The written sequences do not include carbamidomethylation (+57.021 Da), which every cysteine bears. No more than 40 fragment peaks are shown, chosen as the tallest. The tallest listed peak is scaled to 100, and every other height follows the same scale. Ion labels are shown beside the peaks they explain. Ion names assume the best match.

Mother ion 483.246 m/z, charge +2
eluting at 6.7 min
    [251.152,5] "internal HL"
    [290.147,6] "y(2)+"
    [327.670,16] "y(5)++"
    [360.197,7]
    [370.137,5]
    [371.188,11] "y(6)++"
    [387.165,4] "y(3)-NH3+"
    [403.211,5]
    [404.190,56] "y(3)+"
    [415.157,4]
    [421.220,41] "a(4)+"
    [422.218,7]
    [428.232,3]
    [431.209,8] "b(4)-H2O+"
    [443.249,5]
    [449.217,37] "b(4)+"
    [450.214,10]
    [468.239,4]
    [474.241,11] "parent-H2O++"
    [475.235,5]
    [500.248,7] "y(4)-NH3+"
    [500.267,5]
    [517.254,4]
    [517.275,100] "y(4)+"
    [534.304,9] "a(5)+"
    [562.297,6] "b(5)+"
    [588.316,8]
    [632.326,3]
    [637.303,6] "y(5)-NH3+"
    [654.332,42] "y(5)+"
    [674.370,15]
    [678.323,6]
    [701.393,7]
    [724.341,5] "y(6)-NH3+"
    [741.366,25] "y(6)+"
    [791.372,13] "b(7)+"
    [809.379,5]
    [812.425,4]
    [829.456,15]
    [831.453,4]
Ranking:
#1 (pyro)-ELSHLNDR | more likely than not, 70%
#2 another sequence or form | less likely, 30%
Precursor neutral mass: 964.477 Da

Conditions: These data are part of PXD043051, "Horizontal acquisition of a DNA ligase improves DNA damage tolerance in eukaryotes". This sample is of Adineta vaga origin. Sample conditions: material: whole animal soluble protein extract. Enzyme: trypsin. Instrument = timsTOF Pro.